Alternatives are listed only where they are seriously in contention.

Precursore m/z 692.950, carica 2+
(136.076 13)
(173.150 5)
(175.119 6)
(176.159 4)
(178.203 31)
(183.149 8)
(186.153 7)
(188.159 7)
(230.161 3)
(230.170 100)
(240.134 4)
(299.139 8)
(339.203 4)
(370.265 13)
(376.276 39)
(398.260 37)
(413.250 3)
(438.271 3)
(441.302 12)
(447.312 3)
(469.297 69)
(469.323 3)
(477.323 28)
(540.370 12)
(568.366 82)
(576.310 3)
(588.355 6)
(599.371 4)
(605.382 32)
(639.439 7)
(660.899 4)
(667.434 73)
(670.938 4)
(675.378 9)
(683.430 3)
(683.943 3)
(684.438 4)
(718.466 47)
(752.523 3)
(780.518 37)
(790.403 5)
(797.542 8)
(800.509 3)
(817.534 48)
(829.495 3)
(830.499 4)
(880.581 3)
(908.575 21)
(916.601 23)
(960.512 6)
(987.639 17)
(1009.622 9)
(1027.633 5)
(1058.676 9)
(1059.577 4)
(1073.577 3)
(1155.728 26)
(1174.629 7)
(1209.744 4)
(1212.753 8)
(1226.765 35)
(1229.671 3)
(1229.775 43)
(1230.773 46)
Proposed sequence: (+229.16)-PAAVVLQTK(+229.16) [almost certain]
Intensity explained: 68%
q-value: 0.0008
Protein match: Neutral alpha-glucosidase AB (Ganab, Q8BHN3)
Protein's organism: Mus musculus
Neutral mass: 1383.885 Da
Assignments:
- 376.276: y1 +K(+229.16)
- 477.323: y2 +T
- 605.382: y3 +Q
- 718.466: y4 +L
- 817.534: y5 +V
- 916.601: y6 +V
- 987.639: y7 +A
- 1058.676: y8 +A
- 398.260: b2 +(+229.16)-PA
- 469.297: b3 +A
- 568.366: b4 +V
- 667.434: b5 +V
- 780.518: b6 +L
- 908.575: b7 +Q
- 1009.622: b8 +T
- 588.355: y3-NH3
- 800.509: y5-NH3
- 370.265: a2
- 441.302: a3
- 540.370: a4
- 639.439: a5
- 752.523: a6
- 880.581: a7
- 683.943: p-H2O^2+
- 684.438: p-NH3^2+
- 230.170: whole tag

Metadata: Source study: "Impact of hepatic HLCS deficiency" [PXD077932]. The material is from Mus musculus. The sample: run type: fraction series; material: liver; genotype: Hlcs floxed; time: 24 h fasted; tmt mix: eGFP-injected control and iCre-injected Hlcs liver knockout; fraction: 12. The digest was prepared with trypsin. Note that the data were acquired on Orbitrap Fusion Lumos with HCD fragmentation.